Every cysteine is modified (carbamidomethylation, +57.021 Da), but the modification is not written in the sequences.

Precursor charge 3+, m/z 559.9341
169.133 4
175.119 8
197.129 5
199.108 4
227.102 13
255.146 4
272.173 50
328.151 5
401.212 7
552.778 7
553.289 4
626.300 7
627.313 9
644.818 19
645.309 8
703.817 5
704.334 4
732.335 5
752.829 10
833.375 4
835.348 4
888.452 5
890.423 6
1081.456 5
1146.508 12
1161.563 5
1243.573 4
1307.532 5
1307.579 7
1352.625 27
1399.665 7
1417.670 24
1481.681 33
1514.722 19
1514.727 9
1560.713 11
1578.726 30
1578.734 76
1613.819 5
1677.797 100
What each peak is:
175.119: y1+ +R
272.173: y2+ +P
401.212: y3+ +E
627.313: y5+ +PE
552.778: y9++
626.300: y10++ +M[Oxidation]
1352.625: y11+ +T
1481.681: y12+ +E
1578.726: y13+ +P
197.129: b2+ +VP
703.817: b12++
255.146: y2-NH3+
1417.670: y12-CH4SO+
732.335: y12-H2O++
1514.727: y13-CH4SO+
1560.713: y13-H2O+
169.133: a2+
1677.797: parent+
328.151: int(PET)
Match: VPETM[Oxidation]FSSRPEEPR
Probability: 99%
Formula: C71H112N20O25S
Backbone bonds with an ion: 9 of 13
Order not fixed by the main ion series: F6-R9, P10-E11

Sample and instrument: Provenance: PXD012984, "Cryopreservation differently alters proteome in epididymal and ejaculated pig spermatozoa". Taxonomy: Sus scrofa domesticus. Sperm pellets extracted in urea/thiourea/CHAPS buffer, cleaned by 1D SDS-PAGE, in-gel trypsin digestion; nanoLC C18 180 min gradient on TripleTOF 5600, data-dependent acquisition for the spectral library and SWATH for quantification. The sample: material: spermatozoa. Protease used: trypsin. MS/MS acquired on TripleTOF 5600.